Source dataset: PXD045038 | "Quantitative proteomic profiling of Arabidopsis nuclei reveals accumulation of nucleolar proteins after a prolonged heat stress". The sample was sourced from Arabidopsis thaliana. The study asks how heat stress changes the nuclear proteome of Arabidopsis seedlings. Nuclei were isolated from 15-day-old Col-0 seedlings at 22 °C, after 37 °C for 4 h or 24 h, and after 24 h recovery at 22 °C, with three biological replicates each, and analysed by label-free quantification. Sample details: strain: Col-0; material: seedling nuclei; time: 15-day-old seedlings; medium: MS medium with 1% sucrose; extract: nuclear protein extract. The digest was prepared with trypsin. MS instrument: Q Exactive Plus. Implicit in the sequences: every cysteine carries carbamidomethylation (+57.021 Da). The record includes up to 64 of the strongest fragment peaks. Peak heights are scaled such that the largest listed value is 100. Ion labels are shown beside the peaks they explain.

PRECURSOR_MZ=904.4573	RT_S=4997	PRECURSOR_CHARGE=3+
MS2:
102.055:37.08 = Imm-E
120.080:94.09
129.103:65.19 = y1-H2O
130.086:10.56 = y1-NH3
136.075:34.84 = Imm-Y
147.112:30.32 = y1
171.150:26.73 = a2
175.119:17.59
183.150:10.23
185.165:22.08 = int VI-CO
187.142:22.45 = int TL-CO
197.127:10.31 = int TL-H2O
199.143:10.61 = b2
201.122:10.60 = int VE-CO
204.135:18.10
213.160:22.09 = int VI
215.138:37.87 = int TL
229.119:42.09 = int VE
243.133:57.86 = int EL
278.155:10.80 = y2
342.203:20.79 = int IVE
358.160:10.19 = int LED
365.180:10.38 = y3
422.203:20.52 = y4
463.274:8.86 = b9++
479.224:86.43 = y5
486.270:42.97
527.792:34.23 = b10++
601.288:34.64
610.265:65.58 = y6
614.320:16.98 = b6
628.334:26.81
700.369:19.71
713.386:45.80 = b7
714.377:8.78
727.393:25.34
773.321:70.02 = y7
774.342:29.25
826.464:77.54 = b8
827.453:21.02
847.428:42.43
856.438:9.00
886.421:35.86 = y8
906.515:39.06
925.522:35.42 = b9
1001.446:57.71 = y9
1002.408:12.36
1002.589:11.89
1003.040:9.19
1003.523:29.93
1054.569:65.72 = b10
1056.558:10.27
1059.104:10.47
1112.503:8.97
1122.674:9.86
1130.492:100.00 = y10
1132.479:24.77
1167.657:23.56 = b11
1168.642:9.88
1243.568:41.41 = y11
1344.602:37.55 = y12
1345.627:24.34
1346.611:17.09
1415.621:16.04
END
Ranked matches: {"VVKGDDVIVELEATLEDLYMGGSMK": "99%"}
Theoretical neutral mass: 2710.3445 Da; Explained intensity: 67%; Cleavages seen: 19 of 24; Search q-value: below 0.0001